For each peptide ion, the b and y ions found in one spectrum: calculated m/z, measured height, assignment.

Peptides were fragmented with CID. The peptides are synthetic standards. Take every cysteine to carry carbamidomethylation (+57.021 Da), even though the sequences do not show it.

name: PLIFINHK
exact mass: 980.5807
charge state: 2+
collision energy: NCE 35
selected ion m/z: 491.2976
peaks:
- mz: 147.113, int: 1.0 [y1]
- mz: 211.144, int: 49.0 [b2]
- mz: 284.172, int: 3.0 [y2]
- mz: 324.228, int: 20.0 [b3]
- mz: 386.229, int: 9.0 [y6(2+)]
- mz: 398.215, int: 10.0 [y3]
- mz: 418.245, int: 3.0 [b7(2+)]
- mz: 442.771, int: 16.0 [y7(2+)]
- mz: 471.297, int: 10.0 [b4]
- mz: 511.299, int: 17.0 [y4]
- mz: 584.381, int: 5.0 [b5]
- mz: 658.367, int: 68.0 [y5]
- mz: 698.424, int: 3.0 [b6]
- mz: 771.451, int: 100.0 [y6]
- mz: 835.482, int: 9.0 [b7]
- mz: 884.535, int: 10.0 [y7]

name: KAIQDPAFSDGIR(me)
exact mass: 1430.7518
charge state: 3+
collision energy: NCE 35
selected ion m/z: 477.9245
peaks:
- mz: 157.115, int: 1.0 [b3(2+)]
- mz: 189.135, int: 4.0 [y1]
- mz: 278.658, int: 1.0 [b5(2+)]
- mz: 281.153, int: 13.0 [y5(2+)]
- mz: 302.219, int: 3.0 [y2]
- mz: 313.223, int: 3.0 [b3]
- mz: 327.184, int: 27.0 [b6(2+)]
- mz: 354.687, int: 100.0 [y6(2+)]
- mz: 359.240, int: 40.0 [y3]
- mz: 362.703, int: 28.0 [b7(2+)]
- mz: 390.206, int: 2.0 [y7(2+)]
- mz: 436.237, int: 70.0 [b8(2+)]
- mz: 438.732, int: 10.0 [y8(2+)]
- mz: 441.282, int: 6.0 [b4]
- mz: 474.267, int: 1.0 [y4]
- mz: 496.246, int: 6.0 [y9(2+)]
- mz: 537.267, int: 26.0 [b10(2+)]
- mz: 556.309, int: 14.0 [b5]
- mz: 560.275, int: 5.0 [y10(2+)]
- mz: 561.299, int: 64.0 [y5]
- mz: 565.777, int: 4.0 [b11(2+)]
- mz: 616.817, int: 2.0 [y11(2+)]
- mz: 622.320, int: 6.0 [b12(2+)]
- mz: 653.362, int: 9.0 [b6]
- mz: 708.367, int: 27.0 [y6]
- mz: 724.399, int: 54.0 [b7]
- mz: 779.405, int: 1.0 [y7]
- mz: 871.467, int: 10.0 [b8]

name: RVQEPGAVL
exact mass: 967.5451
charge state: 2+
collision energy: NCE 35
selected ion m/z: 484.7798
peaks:
- mz: 231.170, int: 8.0 [y2]
- mz: 369.698, int: 5.0 [b7(2+)]
- mz: 384.235, int: 3.0 [b3]
- mz: 419.233, int: 100.0 [b8(2+)]
- mz: 456.282, int: 10.0 [y5]
- mz: 513.278, int: 12.0 [b4]
- mz: 585.324, int: 2.0 [y6]
- mz: 738.389, int: 23.0 [b7]
- mz: 837.458, int: 14.0 [b8]

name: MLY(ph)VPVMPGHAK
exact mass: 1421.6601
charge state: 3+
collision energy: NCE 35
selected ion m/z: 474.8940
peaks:
- mz: 147.113, int: 1.0 [y1]
- mz: 218.150, int: 1.0 [y2]
- mz: 245.132, int: 3.0 [b2]
- mz: 255.145, int: 30.0 [y5(2+)]
- mz: 320.665, int: 19.0 [y6(2+)]
- mz: 355.209, int: 1.0 [y3]
- mz: 370.200, int: 1.0 [y7(2+)]
- mz: 412.230, int: 4.0 [y4]
- mz: 418.726, int: 9.0 [y8(2+)]
- mz: 468.260, int: 9.0 [y9(2+)]
- mz: 488.161, int: 1.0 [b3]
- mz: 509.283, int: 100.0 [y5]
- mz: 587.230, int: 14.0 [b4]
- mz: 589.775, int: 14.0 [y10(2+)]
- mz: 603.266, int: 2.0 [b10(2+)]
- mz: 638.785, int: 2.0 [b11(2+)]
- mz: 640.324, int: 25.0 [y6]
- mz: 646.317, int: 20.0 [y11(2+)]
- mz: 684.283, int: 9.0 [b5]
- mz: 739.392, int: 1.0 [y7]
- mz: 783.351, int: 65.0 [b6]
- mz: 836.445, int: 3.0 [y8]
- mz: 914.392, int: 9.0 [b7]

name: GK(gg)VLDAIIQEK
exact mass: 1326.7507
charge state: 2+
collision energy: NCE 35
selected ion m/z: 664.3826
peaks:
- mz: 276.155, int: 5.0 [y2]
- mz: 300.167, int: 21.0 [b2]
- mz: 314.177, int: 1.0 [b5(2+)]
- mz: 399.235, int: 45.0 [b3]
- mz: 404.214, int: 19.0 [y3]
- mz: 408.727, int: 1.0 [y7(2+)]
- mz: 465.269, int: 1.0 [y8(2+)]
- mz: 512.319, int: 32.0 [b4]
- mz: 514.803, int: 1.0 [y9(2+)]
- mz: 517.298, int: 42.0 [y4]
- mz: 591.330, int: 2.0 [b10(2+)]
- mz: 627.346, int: 20.0 [b5]
- mz: 630.382, int: 17.0 [y5]
- mz: 635.872, int: 10.0 [y10(2+)]
- mz: 698.383, int: 11.0 [b6]
- mz: 701.419, int: 33.0 [y6]
- mz: 811.467, int: 27.0 [b7]
- mz: 816.446, int: 56.0 [y7]
- mz: 924.551, int: 33.0 [b8]
- mz: 929.530, int: 100.0 [y8]
- mz: 1028.599, int: 77.0 [y9]
- mz: 1052.610, int: 10.0 [b9]
- mz: 1181.652, int: 8.0 [b10]

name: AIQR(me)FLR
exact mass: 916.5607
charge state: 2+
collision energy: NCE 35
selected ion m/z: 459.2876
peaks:
- mz: 175.119, int: 47.0 [y1]
- mz: 185.128, int: 27.0 [b2]
- mz: 242.156, int: 12.0 [b4(2+)]
- mz: 288.203, int: 17.0 [y2]
- mz: 303.198, int: 9.0 [y4(2+)]
- mz: 313.187, int: 12.0 [b3]
- mz: 315.690, int: 4.0 [b5(2+)]
- mz: 367.227, int: 15.0 [y5(2+)]
- mz: 372.232, int: 16.0 [b6(2+)]
- mz: 423.769, int: 54.0 [y6(2+)]
- mz: 435.271, int: 73.0 [y3]
- mz: 483.304, int: 14.0 [b4]
- mz: 605.388, int: 5.0 [y4]
- mz: 630.372, int: 25.0 [b5]
- mz: 733.447, int: 14.0 [y5]
- mz: 743.456, int: 100.0 [b6]

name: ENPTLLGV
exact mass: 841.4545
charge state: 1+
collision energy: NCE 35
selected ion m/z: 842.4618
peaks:
- mz: 401.276, int: 1.0 [y4]
- mz: 442.193, int: 2.0 [b4]
- mz: 555.277, int: 20.0 [b5]
- mz: 599.376, int: 37.0 [y6]
- mz: 668.361, int: 100.0 [b6]
- mz: 725.383, int: 24.0 [b7]

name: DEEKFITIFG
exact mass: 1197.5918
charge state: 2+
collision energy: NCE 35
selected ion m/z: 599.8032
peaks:
- mz: 223.108, int: 38.0 [y2]
- mz: 245.077, int: 3.0 [b2]
- mz: 336.192, int: 5.0 [y3]
- mz: 374.119, int: 4.0 [b3]
- mz: 437.239, int: 30.0 [y4]
- mz: 477.768, int: 1.0 [y8(2+)]
- mz: 488.753, int: 18.0 [b8(2+)]
- mz: 502.214, int: 7.0 [b4]
- mz: 542.290, int: 3.0 [y9(2+)]
- mz: 550.324, int: 7.0 [y5]
- mz: 562.287, int: 100.0 [b9(2+)]
- mz: 649.283, int: 4.0 [b5]
- mz: 697.392, int: 4.0 [y6]
- mz: 762.367, int: 58.0 [b6]
- mz: 825.487, int: 5.0 [y7]
- mz: 863.415, int: 12.0 [b7]
- mz: 954.529, int: 8.0 [y8]
- mz: 976.499, int: 97.0 [b8]

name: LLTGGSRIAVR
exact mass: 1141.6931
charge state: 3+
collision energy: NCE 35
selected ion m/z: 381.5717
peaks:
- mz: 137.597, int: 2.0 [y2(2+)]
- mz: 173.116, int: 1.0 [y3(2+)]
- mz: 175.119, int: 4.0 [y1]
- mz: 229.658, int: 7.0 [y4(2+)]
- mz: 274.187, int: 17.0 [y2]
- mz: 307.708, int: 2.0 [y5(2+)]
- mz: 343.203, int: 14.0 [b7(2+)]
- mz: 345.224, int: 100.0 [y3]
- mz: 351.224, int: 2.0 [y6(2+)]
- mz: 399.745, int: 37.0 [b8(2+)]
- mz: 435.264, int: 14.0 [b9(2+)]
- mz: 442.266, int: 5.0 [b5]
- mz: 458.309, int: 12.0 [y4]
- mz: 484.798, int: 19.0 [b10(2+)]
- mz: 515.312, int: 7.0 [y10(2+)]
- mz: 685.399, int: 11.0 [b7]

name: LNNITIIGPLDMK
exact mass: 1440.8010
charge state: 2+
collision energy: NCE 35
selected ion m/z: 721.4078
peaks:
- mz: 228.134, int: 6.0 [b2]
- mz: 278.153, int: 2.0 [y2]
- mz: 342.177, int: 13.0 [b3]
- mz: 393.180, int: 6.0 [y3]
- mz: 455.261, int: 22.0 [b4]
- mz: 556.309, int: 8.0 [b5]
- mz: 603.317, int: 25.0 [y5]
- mz: 607.844, int: 3.0 [y11(2+)]
- mz: 660.339, int: 100.0 [y6]
- mz: 664.866, int: 7.0 [y12(2+)]
- mz: 669.393, int: 22.0 [b6]
- mz: 773.423, int: 75.0 [y7]
- mz: 782.477, int: 24.0 [b7]
- mz: 839.499, int: 8.0 [b8]
- mz: 886.507, int: 23.0 [y8]
- mz: 987.554, int: 100.0 [y9]
- mz: 1049.635, int: 3.0 [b10]
- mz: 1100.638, int: 12.0 [y10]
- mz: 1164.662, int: 8.0 [b11]
- mz: 1214.681, int: 13.0 [y11]
- mz: 1295.703, int: 16.0 [b12]

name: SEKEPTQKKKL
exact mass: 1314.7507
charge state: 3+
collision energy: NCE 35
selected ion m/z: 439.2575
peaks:
- mz: 132.102, int: 2.2 [y1]
- mz: 217.082, int: 16.3 [b2]
- mz: 258.697, int: 3.3 [y4(2+)]
- mz: 260.197, int: 7.6 [y2]
- mz: 322.726, int: 2.2 [y5(2+)]
- mz: 336.664, int: 5.4 [b6(2+)]
- mz: 345.177, int: 7.6 [b3]
- mz: 373.250, int: 2.2 [y6(2+)]
- mz: 388.292, int: 5.4 [y3]
- mz: 400.693, int: 2.2 [b7(2+)]
- mz: 421.777, int: 100.0 [y7(2+)]
- mz: 474.219, int: 38.0 [b4]
- mz: 486.298, int: 12.0 [y8(2+)]
- mz: 516.387, int: 7.6 [y4]
- mz: 528.788, int: 16.3 [b9(2+)]
- mz: 550.345, int: 77.2 [y9(2+)]
- mz: 592.835, int: 39.1 [b10(2+)]
- mz: 614.867, int: 2.2 [y10(2+)]
- mz: 644.445, int: 3.3 [y5]
- mz: 800.378, int: 2.2 [b7]
- mz: 842.546, int: 4.3 [y7]